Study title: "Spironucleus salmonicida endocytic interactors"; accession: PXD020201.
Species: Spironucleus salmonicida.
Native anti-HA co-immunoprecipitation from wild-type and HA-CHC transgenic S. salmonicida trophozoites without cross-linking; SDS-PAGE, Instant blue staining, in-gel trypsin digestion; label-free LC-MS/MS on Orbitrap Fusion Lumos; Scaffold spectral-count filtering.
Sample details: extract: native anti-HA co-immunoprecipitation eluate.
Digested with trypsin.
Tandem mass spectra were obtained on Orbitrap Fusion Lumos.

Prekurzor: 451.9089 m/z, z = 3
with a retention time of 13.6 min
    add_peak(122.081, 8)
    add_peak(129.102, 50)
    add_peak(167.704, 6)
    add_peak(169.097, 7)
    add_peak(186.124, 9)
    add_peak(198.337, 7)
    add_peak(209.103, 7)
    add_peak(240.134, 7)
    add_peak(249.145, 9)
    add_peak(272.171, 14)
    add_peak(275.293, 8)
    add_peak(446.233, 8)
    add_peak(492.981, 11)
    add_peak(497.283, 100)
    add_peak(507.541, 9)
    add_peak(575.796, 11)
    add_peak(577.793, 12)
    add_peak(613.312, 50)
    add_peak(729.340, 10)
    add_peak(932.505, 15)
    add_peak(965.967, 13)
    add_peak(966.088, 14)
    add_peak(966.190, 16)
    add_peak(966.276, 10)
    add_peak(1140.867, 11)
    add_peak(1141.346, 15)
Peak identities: 272.171 y(2) | 497.283 y(4) | 249.145 y(4)^2+ | 577.793 y(10)^2+ | 613.312 y(11)^2+ | 729.340 b(7) | 446.233 precursor-NH3^3+
Assignment: KAIDDGEKPQPR (confidence 90%)
Modified residues: none | Intensity explained: 46% | Backbone bonds with an ion: 5 of 11 | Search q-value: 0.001 | Protein's organism: Spironucleus salmonicida | Order not shown by the fragments: I3-E7, P9-Q10, P11-R12